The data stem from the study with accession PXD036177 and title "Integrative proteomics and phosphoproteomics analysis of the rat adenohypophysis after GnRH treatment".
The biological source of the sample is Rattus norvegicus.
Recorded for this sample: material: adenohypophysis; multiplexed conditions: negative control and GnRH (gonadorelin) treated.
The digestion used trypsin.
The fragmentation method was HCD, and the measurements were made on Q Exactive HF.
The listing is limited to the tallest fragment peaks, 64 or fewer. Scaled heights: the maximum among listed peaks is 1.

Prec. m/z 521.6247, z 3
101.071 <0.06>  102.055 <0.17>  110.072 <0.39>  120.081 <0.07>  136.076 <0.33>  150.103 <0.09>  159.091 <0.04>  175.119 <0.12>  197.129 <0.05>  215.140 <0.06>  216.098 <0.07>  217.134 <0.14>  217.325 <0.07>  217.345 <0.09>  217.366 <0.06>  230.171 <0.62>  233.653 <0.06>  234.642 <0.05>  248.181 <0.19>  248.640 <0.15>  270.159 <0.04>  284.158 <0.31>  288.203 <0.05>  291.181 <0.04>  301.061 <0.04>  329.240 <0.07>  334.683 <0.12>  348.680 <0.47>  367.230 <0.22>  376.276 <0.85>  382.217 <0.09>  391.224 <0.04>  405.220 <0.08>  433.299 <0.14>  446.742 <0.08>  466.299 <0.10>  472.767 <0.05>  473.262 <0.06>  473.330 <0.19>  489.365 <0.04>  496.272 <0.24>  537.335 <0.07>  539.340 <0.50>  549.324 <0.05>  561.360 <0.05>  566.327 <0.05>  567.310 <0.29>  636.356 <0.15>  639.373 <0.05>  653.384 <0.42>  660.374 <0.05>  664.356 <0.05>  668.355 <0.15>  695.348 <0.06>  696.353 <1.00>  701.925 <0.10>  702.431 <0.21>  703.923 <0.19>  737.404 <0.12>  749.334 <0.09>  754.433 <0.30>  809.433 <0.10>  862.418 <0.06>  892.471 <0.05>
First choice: [+229.1629]-HEAEITNYK[+229.1629]
Confidence: 99%
Molecular formula: C64[13C]8H113N15[15N]2O21
Error: +1.1 ppm
Cleavages seen: 8 of 8
Precursor neutral mass: 1561.852 Da
Order not fixed by the main ion series: none
Assignments:
immonium E	102.06
immonium H	110.07
immonium Y	136.08
int(IT-H2O)	197.13
int(IT)	215.14
int(TN)	216.10
tag ion	230.17
b2 2+	248.64
b3 2+	284.16
b4 2+	348.68
b1	367.23
y1	376.28
b5 2+	405.22
b6-H2O 2+	446.74
b2	496.27
y2	539.34
b3	567.31
y3-NH3	636.36
y3	653.38
a4	668.36
b4	696.35
y4-NH3	737.40
y4	754.43
b5	809.43
b6-H2O	892.47